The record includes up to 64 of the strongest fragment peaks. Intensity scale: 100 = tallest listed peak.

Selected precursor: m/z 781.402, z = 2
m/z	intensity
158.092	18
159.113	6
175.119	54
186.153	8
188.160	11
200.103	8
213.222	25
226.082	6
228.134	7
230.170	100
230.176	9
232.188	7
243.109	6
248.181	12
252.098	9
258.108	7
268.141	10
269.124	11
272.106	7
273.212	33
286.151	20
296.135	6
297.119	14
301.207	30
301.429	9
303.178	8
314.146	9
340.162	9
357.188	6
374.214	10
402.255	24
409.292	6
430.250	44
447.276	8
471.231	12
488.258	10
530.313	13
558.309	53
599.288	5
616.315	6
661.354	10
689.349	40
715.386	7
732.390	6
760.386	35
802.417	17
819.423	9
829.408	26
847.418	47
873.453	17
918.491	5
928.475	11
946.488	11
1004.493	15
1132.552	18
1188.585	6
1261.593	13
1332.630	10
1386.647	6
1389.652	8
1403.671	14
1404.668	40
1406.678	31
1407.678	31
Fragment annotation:
175.119: y1
303.178: y2
374.214: y3
488.258: y4
616.315: y5
715.386: y6
802.417: y7
873.453: y8
1004.493: y9
1132.552: y10
1261.593: y11
301.207: b1
430.250: b2
558.309: b3
689.349: b4
760.386: b5
847.418: b6
946.488: b7
1188.585: b9
158.092: y1-17
286.151: y2-17
357.188: y3-17
471.231: y4-17
599.288: y5-17
829.408: b6-18
928.475: b7-18
273.212: a1
402.255: a2
530.313: a3
661.354: a4
732.390: a5
819.423: a6
918.491: a7
200.103: int(AQ)
228.134: int(VQ)
243.109: int(QN)
258.108: int(EQ)
314.146: int(QNA)
230.170: cleaved tag
First choice: [TMT6plex]-AEQMASVQNAQR
Estimated probability: 0.99
Formula: C60[13C]4H109N20[15N]O22S; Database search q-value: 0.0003; Organism: Mus musculus; Observed mass: 1560.789 Da

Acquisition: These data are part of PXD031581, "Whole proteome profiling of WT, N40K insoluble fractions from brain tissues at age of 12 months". This sample is of Mus musculus origin. The sample: run type: fraction series; material: hippocampus; time: 12 months of age; extract: RIPA-insoluble fraction (8 M urea, 2% SDS); tmt mix: wild type and N40K transgenic; fraction: 32. Protein digestion was performed with trypsin. Fragmentation was carried out by HCD, with Q Exactive HF as the instrument.